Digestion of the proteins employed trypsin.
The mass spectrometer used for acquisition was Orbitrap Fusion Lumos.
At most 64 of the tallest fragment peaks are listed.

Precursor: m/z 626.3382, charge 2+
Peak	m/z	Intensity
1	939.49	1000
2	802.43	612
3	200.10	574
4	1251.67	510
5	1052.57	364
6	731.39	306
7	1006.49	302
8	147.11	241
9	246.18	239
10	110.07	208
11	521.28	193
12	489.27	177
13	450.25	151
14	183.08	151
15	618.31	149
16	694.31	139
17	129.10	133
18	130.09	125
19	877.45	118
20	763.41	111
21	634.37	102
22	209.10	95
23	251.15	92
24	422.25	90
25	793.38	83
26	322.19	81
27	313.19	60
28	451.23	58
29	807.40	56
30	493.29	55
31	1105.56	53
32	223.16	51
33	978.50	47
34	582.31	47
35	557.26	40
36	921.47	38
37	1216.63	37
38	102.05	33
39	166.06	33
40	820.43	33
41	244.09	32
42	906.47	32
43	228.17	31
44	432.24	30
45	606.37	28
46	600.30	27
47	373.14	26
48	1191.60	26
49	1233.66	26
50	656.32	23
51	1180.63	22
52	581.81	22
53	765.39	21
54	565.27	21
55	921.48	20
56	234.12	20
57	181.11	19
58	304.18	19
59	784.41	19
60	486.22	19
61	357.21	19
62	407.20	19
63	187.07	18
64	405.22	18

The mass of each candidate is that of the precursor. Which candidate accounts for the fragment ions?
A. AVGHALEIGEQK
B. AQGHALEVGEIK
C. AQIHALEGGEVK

C
b and y ions that find a matching peak: 4 for A, 5 for B and 20 for C.

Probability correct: 99%
Interpreted peaks: y1 +K (147.11), y2 +V (246.18), y4 +GE (432.24), y5 +G (489.27), y6 +E (618.31), y7 +L (731.39), y8 +A (802.43), y9 +H (939.49), y10 +I (1052.57), y11 +Q (1180.63), b2 +AQ (200.10), b3 +I (313.19), b4 +H (450.25), b5 +A (521.28), b6 +L (634.37), b7 +E (763.41), b8 +G (820.43), b9 +G (877.45), b10 +E (1006.49), b11 +V (1105.56), y1-H2O (129.10), y1-NH3 (130.09), y2-H2O (228.17), y3-H2O (357.21), y6-H2O (600.30), y8-H2O (784.41), y9-H2O (921.48), y11-H2O++ (581.81), y11-NH3++ (582.31), b2-NH3 (183.08), a4 (422.25), a5 (493.29), a6 (606.37), a10 (978.50), prec (1251.67), internal HA-CO (181.11), internal EG (187.07), internal HA (209.10), internal IH-CO (223.16), internal EGG (244.09), internal IH (251.15), internal IHA (322.19), internal EGGE (373.14), immonium E (102.05), immonium H (110.07)